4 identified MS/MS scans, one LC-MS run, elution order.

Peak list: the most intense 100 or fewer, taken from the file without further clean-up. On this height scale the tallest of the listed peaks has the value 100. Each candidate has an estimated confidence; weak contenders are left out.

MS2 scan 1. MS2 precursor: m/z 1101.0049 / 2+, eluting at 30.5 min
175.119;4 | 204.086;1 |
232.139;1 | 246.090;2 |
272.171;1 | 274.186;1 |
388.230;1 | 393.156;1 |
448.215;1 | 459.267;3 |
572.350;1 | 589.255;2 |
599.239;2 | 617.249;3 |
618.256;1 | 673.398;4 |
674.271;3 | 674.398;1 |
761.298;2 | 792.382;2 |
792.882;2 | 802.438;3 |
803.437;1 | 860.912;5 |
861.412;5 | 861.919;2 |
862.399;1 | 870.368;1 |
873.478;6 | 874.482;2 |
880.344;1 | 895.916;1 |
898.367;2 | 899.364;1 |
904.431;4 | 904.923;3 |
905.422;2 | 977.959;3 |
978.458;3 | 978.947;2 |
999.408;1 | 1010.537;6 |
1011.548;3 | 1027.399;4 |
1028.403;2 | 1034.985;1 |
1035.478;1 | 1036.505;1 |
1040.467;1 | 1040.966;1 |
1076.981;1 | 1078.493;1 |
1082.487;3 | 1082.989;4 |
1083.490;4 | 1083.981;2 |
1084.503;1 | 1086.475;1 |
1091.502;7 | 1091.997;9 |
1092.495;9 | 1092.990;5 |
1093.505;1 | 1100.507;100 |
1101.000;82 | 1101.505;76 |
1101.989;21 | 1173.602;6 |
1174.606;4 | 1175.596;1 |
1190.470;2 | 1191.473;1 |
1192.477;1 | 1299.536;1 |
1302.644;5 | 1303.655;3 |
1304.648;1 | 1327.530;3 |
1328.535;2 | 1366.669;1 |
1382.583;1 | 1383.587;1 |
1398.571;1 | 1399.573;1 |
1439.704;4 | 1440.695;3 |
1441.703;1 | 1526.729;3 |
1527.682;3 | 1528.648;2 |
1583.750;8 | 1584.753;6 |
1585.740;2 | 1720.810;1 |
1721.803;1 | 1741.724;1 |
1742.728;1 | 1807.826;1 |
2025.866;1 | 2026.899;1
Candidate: MNFSHGSHEYHAETIANVR as its M+1 isotope, high
Elemental formula: C94H138N30O30S | Backbone bonds with an ion: 18 of 18 | Order taken from the database: none
Annotation: 1100.507 -> precursor^2 | 1101.000 -> precursor^2 iso1 | 1101.505 -> precursor^2 iso2 | 1092.495 -> precursor-H2O^2 iso2 | 1091.997 -> precursor-H2O^2 iso1 | 1583.750 -> y_14 | 1091.502 -> precursor-H2O^2 | 1010.537 -> y_9 | 1584.753 -> y_14 iso1 | 1173.602 -> y_10 | 873.478 -> y_8 | 860.912 -> y_15^2 | 861.412 -> y_15^2 iso1 | 1302.644 -> y_11 | 1092.990 -> precursor-H2O^2 iso3 | 1439.704 -> y_12 | 1027.399 -> b_9 | 1174.606 -> y_10 iso1 | 673.398 -> y_6 | 175.119 -> y_1 | 904.431 -> y_16^2 | 977.959 -> y_17^2 | 459.267 -> y_4 | 1303.655 -> y_11 iso1 | 978.458 -> y_17^2 iso1 | 802.438 -> y_7 | 1327.530 -> b_11 | 617.249 -> b_5 | 1440.695 -> y_12 iso1 | 674.271 -> b_6 | 1526.729 -> y_13 | 1011.548 -> y_9 iso1 | 761.298 -> b_7 | 1190.470 -> b_10 | 792.382 -> y_14^2 | 898.367 -> b_8 | 792.882 -> y_14^2 iso1 | 589.255 -> a_5 | 874.482 -> y_8 iso1 | 599.239 -> b_5-H2O | 861.919 -> y_15^2 iso2 | 1028.403 -> b_9 iso1 | 1328.535 -> b_11 iso1 | 246.090 -> b_2 | 388.230 -> y_3 | 1191.473 -> b_10 iso1 | 1034.985 -> y_18^2 | 870.368 -> a_8 | 1441.703 -> y_12 iso2 | 1398.571 -> b_12 | 1720.810 -> y_15 | 999.408 -> a_9 | 1304.648 -> y_11 iso2 | 618.256 -> b_5 iso1 | 2025.866 -> b_18 | 803.437 -> y_7 iso1 | 1192.477 -> b_10 iso2 | 572.350 -> y_5 | 274.186 -> y_2 | 1721.803 -> y_15 iso1 | 880.344 -> b_8-H2O | 1742.728 -> b_15 iso1 | 674.398 -> y_6 iso1 | 1741.724 -> b_15 | 895.916 -> y_16-NH3^2 | 1035.478 -> y_18^2 iso1 | 1399.573 -> b_12 iso1 | 899.364 -> b_8 iso1 | 1299.536 -> a_11 | 393.156 -> b_3 | 1807.826 -> y_16

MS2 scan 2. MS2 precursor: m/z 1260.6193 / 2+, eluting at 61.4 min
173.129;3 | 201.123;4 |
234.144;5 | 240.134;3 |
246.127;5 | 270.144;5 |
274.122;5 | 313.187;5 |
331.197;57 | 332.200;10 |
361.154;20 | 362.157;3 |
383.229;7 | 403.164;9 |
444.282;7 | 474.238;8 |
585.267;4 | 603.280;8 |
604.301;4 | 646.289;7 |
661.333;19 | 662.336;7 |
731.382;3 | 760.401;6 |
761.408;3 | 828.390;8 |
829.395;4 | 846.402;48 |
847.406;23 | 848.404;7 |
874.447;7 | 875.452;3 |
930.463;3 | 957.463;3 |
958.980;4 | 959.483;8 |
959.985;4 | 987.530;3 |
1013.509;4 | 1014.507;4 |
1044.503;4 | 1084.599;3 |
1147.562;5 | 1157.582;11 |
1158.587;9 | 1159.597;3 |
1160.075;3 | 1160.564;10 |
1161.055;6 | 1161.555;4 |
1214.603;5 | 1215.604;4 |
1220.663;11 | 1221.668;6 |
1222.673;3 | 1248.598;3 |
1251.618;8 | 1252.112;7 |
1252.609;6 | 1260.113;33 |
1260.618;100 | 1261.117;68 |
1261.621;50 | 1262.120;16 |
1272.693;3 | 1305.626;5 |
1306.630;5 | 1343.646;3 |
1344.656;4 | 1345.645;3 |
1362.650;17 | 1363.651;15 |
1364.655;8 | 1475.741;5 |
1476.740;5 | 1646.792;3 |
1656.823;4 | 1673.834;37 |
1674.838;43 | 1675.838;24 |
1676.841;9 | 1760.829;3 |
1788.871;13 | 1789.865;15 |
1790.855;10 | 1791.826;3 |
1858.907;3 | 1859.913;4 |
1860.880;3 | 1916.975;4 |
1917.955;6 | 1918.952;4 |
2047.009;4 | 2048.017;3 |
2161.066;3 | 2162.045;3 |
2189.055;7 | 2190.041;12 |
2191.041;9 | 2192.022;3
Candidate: TVC(cam)IEKDPTLGGTC(cam)LNVGC(cam)IPSK as its M+1 isotope, high
Elemental formula: C105H179N29O36S3 | Backbone bonds with an ion: 18 of 22 | Order taken from the database: T1-V2, P8-T9, G18-C19, S22-K23
Annotation: 1260.618 -> precursor^2 iso1 | 1261.117 -> precursor^2 iso2 | 331.197 -> y_3 | 1261.621 -> precursor^2 iso3 | 846.402 -> b_7 | 1674.838 -> y_16 iso1 | 1673.834 -> y_16 | 1260.113 -> precursor^2 | 1675.838 -> y_16 iso2 | 847.406 -> b_7 iso1 | 361.154 -> b_3 | 661.333 -> y_6 | 1362.650 -> y_13 | 1789.865 -> y_17 iso1 | 1363.651 -> y_13 iso1 | 1788.871 -> y_17 | 2190.041 -> b_20 iso1 | 1157.582 -> b_10 | 332.200 -> y_3 iso1 | 1790.855 -> y_17 iso2 | 1676.841 -> y_16 iso3 | 403.164 -> internal C(cam)IE | 2191.041 -> b_20 iso2 | 1158.587 -> b_10 iso1 | 959.483 -> y_18^2 iso1 | 474.238 -> b_4 | 1364.655 -> y_13 iso2 | 603.280 -> b_5 | 1251.618 -> precursor-NH3^2 | 828.390 -> b_7-H2O | 874.447 -> y_8 | 2189.055 -> b_20 | 444.282 -> y_4 | 662.336 -> y_6 iso1 | 848.404 -> b_7 iso2 | 1252.112 -> precursor-NH3^2 iso1 | 760.401 -> y_7 | 1252.609 -> precursor-NH3^2 iso2 | 274.122 -> internal C(cam)I | 1305.626 -> y_12 | 234.144 -> y_2 | 1476.740 -> y_14 iso1 | 1475.741 -> y_14 | 313.187 -> y_3-H2O | 1147.562 -> y_10 | 1214.603 -> b_11 | 1306.630 -> y_12 iso1 | 246.127 -> internal C(cam)I-CO | 1859.913 -> b_17 iso1 | 1916.975 -> y_18 | 958.980 -> y_18^2 | 829.395 -> b_7-H2O iso1 | 1044.503 -> b_9 | 1215.604 -> b_11 iso1 | 1344.656 -> y_13-H2O | 585.267 -> b_5-H2O | 959.985 -> y_18^2 iso2 | 1656.823 -> y_16-NH3 | 201.123 -> b_2 | 875.452 -> y_8 iso1 | 1858.907 -> b_17 | 1160.075 -> y_21^2 | 362.157 -> b_3 iso1 | 1248.598 -> y_11 | 173.129 -> a_2 | 1159.597 -> b_10 iso2 | 761.408 -> y_7 iso1 | 987.530 -> y_9 | 731.382 -> b_6

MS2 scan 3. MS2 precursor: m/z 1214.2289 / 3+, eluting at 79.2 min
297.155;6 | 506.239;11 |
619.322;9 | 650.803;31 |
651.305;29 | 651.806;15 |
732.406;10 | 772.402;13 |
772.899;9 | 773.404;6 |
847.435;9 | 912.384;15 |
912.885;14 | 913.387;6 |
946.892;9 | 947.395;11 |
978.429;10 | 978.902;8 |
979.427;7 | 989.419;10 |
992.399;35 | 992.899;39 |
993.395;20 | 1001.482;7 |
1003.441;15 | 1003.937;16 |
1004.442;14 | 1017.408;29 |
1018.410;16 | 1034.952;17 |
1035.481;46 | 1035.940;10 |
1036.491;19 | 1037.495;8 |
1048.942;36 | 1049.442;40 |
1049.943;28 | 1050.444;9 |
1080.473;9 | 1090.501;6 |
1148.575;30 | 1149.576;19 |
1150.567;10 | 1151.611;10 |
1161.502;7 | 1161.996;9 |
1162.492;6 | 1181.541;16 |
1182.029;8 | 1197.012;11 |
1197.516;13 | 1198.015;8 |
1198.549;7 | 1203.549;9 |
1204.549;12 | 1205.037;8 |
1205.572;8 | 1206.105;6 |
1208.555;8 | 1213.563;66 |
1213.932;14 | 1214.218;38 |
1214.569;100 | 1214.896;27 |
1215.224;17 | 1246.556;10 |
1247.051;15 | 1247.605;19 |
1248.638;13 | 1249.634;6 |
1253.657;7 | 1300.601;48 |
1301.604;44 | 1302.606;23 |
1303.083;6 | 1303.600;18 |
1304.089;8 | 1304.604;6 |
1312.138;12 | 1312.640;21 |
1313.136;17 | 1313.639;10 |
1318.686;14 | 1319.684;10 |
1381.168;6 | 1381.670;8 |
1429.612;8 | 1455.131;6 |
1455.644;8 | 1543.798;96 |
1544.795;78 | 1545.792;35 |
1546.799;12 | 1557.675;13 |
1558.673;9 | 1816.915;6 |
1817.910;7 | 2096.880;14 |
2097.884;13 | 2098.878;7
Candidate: AISDC(cam)GFEHPSEVQHEC(cam)IPQAVLGMDILC(cam)QAK as its M+1 isotope, high
Elemental formula: C154H243N43O51S4 | Backbone bonds with an ion: 14 of 31 | Order taken from the database: A1-H9, P10-V13, H15-E16, P19-Q20, G24-M25, C29-K32
Annotation: 1543.798 -> y_14 | 1544.795 -> y_14 iso1 | 1035.481 -> y_9 | 1049.442 -> b_18^2 iso1 | 992.899 -> b_17^2 iso1 | 1048.942 -> b_18^2 | 992.399 -> b_17^2 | 1545.792 -> y_14 iso2 | 1148.575 -> y_10 | 1017.408 -> b_9 | 1049.943 -> b_18^2 iso2 | 1312.640 -> y_23^2 iso1 | 993.395 -> b_17^2 iso2 | 1149.576 -> y_10 iso1 | 1036.491 -> y_9 iso1 | 1313.136 -> y_23^2 iso2 | 1018.410 -> b_9 iso1 | 1247.051 -> b_22^2 iso1 | 912.384 -> b_16^2 | 2096.880 -> b_18 | 1318.686 -> y_12 | 912.885 -> b_16^2 iso1 | 2097.884 -> b_18 iso1 | 772.402 -> y_14^2 | 1197.516 -> b_21^2 iso1 | 1557.675 -> b_14 | 1312.138 -> y_23^2 | 1546.799 -> y_14 iso3 | 506.239 -> y_4 | 1197.012 -> b_21^2 | 1319.684 -> y_12 iso1 | 1313.639 -> y_23^2 iso3 | 732.406 -> y_6 | 1246.556 -> b_22^2 | 989.419 -> a_9 | 1558.673 -> b_14 iso1 | 1050.444 -> b_18^2 iso3 | 847.435 -> y_7 | 772.899 -> y_14^2 iso1 | 1161.996 -> b_20^2 iso1 | 619.322 -> y_5 | 1198.015 -> b_21^2 iso2 | 1429.612 -> b_13 | 1037.495 -> y_9 iso2 | 1161.502 -> b_20^2 | 2098.878 -> b_18 iso2 | 1817.910 -> y_16 iso1 | 297.155 -> internal PQA | 1162.492 -> b_20^2 iso2 | 913.387 -> b_16^2 iso2 | 773.404 -> y_14^2 iso2 | 1303.083 -> b_23^2 | 1816.915 -> y_16

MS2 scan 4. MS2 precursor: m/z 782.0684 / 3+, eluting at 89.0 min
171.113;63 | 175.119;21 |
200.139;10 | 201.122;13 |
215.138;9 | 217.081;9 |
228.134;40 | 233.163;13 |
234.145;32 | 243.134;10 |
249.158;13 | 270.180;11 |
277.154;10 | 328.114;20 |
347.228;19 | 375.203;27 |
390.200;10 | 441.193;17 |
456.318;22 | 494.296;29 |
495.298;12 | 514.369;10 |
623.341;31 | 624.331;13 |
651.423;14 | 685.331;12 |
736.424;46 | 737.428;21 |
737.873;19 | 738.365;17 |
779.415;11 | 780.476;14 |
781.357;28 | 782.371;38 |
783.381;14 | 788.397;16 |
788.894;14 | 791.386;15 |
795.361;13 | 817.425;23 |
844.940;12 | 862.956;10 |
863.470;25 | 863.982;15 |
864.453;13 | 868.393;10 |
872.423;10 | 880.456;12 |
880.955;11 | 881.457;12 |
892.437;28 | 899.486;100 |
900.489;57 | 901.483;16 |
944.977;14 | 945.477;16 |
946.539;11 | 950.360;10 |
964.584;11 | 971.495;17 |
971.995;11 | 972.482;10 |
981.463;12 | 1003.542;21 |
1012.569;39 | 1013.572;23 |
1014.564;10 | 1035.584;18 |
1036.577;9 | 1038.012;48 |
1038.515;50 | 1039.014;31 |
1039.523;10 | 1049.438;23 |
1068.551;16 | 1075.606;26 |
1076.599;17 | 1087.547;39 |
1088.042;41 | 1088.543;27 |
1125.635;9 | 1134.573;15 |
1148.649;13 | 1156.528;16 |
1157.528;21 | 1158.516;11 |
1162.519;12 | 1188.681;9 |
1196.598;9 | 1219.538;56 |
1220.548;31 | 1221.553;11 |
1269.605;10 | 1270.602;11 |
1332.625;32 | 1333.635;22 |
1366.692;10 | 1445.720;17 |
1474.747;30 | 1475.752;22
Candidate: AVVGEEALTPDDLLYLEFLSK, carrying a sodium ion in place of a proton (+21.982 Da) at an undetermined site, fairly high
Annotation: 899.486 -> y_7 | 171.113 -> b_2 | 900.489 -> y_7 iso1 | 1219.538 -> b_12 | 1038.515 -> y_18^2 iso1 | 1038.012 -> y_18^2 | 736.424 -> y_6 | 1088.042 -> y_19^2 iso1 | 1012.569 -> y_8 | 1087.547 -> y_19^2 | 1332.625 -> b_13 | 234.145 -> y_2 | 1039.014 -> y_18^2 iso2 | 623.341 -> y_5 | 1220.548 -> b_12 iso1 | 1474.747 -> y_12 | 494.296 -> y_4 | 1088.543 -> y_19^2 iso2 | 1013.572 -> y_8 iso1 | 1475.752 -> y_12 iso1 | 1333.635 -> b_13 iso1 | 737.428 -> y_6 iso1 | 347.228 -> y_3 | 737.873 -> y_12^2 | 1445.720 -> b_14 | 945.477 -> y_16^2 iso1 | 788.397 -> y_13^2 | 944.977 -> y_16^2 | 788.894 -> y_13^2 iso1 | 201.122 -> internal LS | 249.158 -> internal LY-CO | 881.457 -> y_15^2 iso2 | 495.298 -> y_4 iso1 | 880.456 -> y_15^2 | 844.940 -> y_14^2 | 270.180 -> b_3 | 1221.553 -> b_12 iso2 | 880.955 -> y_15^2 iso1 | 1039.523 -> y_18^2 iso3 | 390.200 -> internal LEF | 243.134 -> internal LE | 277.154 -> internal LY | 215.138 -> internal LT

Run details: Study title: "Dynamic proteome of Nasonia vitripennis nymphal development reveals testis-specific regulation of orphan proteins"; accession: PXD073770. The biological source of the sample is Nasonia vitripennis. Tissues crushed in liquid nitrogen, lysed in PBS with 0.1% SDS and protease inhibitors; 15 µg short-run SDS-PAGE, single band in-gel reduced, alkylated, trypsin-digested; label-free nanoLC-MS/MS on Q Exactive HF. The protease used was trypsin. The mass spectrometer was Q Exactive HF.